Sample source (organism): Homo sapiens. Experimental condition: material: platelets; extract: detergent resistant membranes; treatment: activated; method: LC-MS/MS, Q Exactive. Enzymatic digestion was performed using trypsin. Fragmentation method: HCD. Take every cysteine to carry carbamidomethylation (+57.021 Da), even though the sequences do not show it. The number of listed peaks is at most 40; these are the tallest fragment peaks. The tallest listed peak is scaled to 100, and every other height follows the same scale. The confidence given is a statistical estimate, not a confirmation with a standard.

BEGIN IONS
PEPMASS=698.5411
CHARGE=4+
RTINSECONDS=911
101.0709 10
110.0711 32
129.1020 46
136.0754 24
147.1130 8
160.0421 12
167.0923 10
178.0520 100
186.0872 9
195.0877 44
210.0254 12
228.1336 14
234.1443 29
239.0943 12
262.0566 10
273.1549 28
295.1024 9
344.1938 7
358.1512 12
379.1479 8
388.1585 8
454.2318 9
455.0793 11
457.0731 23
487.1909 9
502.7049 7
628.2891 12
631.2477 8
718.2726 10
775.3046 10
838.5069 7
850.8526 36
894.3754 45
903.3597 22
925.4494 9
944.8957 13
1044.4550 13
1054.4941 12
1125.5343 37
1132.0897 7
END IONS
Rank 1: GHYESGSGQTSGFGQ(deam)HESGSGQSSGYSK 95%
Formula: C114H163N35O48
Precursor error: -1.3 ppm
Source protein: Hornerin (HRNR, Q86YZ3)
Organism: Homo sapiens
Measured neutral mass: 2790.135 Da
Peak identities:
101.07: immonium Q
110.07: immonium H
129.10: y1-18
136.08: immonium Y
147.11: y1
167.09: a2
186.09: internal-GQ
195.09: b2
234.14: y2
358.15: b3
379.15: b8-18^2
388.16: b8^2
454.23: y4
487.19: b4
502.70: b10^2
628.29: y6
631.25: b6
718.27: b7
775.30: b8
850.85: y17^2
894.38: y18^2
903.36: b9
944.90: y19^2
1044.46: y11